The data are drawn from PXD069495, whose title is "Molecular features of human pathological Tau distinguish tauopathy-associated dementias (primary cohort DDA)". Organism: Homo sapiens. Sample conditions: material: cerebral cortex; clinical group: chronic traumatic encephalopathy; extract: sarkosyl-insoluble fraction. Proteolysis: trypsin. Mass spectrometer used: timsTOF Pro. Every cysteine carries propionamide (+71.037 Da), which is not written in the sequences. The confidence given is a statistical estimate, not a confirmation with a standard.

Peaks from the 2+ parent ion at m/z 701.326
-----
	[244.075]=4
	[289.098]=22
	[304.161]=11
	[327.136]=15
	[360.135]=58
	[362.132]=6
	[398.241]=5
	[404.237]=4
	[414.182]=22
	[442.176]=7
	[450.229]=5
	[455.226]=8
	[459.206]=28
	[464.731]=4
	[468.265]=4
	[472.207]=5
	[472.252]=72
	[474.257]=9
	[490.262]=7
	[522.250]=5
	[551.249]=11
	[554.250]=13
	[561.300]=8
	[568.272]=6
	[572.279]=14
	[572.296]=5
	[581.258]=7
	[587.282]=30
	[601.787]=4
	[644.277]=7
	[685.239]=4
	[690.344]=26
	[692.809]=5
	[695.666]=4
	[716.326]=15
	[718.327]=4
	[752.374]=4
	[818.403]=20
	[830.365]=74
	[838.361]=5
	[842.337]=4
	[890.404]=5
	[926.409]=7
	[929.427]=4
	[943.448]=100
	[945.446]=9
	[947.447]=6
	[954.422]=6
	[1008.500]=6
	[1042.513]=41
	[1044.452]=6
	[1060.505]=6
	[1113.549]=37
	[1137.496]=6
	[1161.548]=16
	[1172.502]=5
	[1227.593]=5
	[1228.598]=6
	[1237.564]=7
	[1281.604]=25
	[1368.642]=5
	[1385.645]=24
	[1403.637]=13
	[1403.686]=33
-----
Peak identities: 472.252 is y4+ | 587.282 is y5+ | 716.326 is y6+ | 830.365 is y7+ | 943.448 is y8+ | 1042.513 is y9+ | 1113.549 is y10+ | 1227.593 is y11+ | 289.098 is b2+ | 360.135 is b3+ | 459.206 is b4+ | 572.279 is b5+ | 455.226 is y4-NH3+ | 926.409 is y8-NH3+ | 442.176 is b4-NH3+ | 692.809 is p-NH3++ | 398.241 is internal-NAVI | 472.207 is internal-INED | 1228.598 is y11+ iso1
Sequence: CNAVINEDPNNK
Confidence in the match: confident
Modifications: only the fixed ones; Share of listed intensity explained: 56%; Protein: Kinesin-like protein KIF1A (KIF1A, Q12756); Residues: 356-367; Protein's organism: Homo sapiens; Order taken from the database: P9-K12